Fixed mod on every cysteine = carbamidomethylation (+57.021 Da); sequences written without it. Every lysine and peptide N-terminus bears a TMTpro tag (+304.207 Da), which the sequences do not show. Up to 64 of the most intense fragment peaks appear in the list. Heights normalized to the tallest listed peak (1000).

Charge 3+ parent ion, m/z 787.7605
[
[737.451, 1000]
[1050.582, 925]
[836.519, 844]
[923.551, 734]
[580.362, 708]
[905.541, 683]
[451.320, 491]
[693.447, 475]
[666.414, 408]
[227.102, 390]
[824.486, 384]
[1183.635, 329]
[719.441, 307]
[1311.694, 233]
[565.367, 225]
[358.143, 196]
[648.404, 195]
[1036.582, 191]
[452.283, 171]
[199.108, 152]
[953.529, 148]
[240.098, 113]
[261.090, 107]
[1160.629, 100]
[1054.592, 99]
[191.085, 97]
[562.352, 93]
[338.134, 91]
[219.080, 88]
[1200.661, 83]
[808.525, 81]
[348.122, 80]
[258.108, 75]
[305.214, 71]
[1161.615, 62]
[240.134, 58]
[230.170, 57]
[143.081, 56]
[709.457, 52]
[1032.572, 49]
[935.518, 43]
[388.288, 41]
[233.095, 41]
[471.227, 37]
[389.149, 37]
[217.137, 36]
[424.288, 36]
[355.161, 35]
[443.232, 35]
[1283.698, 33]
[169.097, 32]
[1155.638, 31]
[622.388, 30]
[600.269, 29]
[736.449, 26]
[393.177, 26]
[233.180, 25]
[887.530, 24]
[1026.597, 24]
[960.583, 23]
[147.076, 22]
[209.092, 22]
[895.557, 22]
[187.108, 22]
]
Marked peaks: 451.320 (y1), 580.362 (y2), 693.447 (y3), 824.486 (y4), 953.529 (y5), 1050.582 (y6), 452.283 (b1), 565.367 (b2), 666.414 (b3), 737.451 (b4), 836.519 (b5), 923.551 (b6), 1054.592 (b7), 1183.635 (b8), 1311.694 (b9), 562.352 (y2-H2O), 935.518 (y5-H2O), 1032.572 (y6-H2O), 1160.629 (y7-H2O), 1161.615 (y7-NH3), 648.404 (b3-H2O), 719.441 (b4-H2O), 905.541 (b6-H2O), 1036.582 (b7-H2O), 424.288 (a1), 709.457 (a4), 808.525 (a5), 895.557 (a6), 1026.597 (a7), 1155.638 (a8), 1283.698 (a9), 169.097 (internal VS-H2O), 187.108 (internal VS), 191.085 (internal SM-CO), 199.108 (internal PE-CO), 209.092 (internal PE-H2O), 219.080 (internal SM), 227.102 (internal PE), 233.095 (internal ME-CO), 240.098 (internal EQ-H2O), 258.108 (internal EQ), 261.090 (internal ME), 348.122 (internal SME), 355.161 (internal EQP), 358.143 (internal PEM), 389.149 (internal MEQ), 471.227 (internal PEML), 600.269 (internal PEMLE), 305.214 (intact tag)
Best candidate: FLTAVSMEQPEMLEK
Est. probability: 99%
Monoisotopic mass: 2360.2617 Da | Precursor mass error: -0.9 ppm | Share of listed intensity explained: 94% | Observed mass: 2360.260 Da

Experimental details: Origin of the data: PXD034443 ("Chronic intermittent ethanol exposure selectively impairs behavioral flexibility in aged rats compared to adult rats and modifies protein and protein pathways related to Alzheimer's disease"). Biological source: Rattus norvegicus. Digestion was done with trypsin. Data acquired on Q Exactive HF.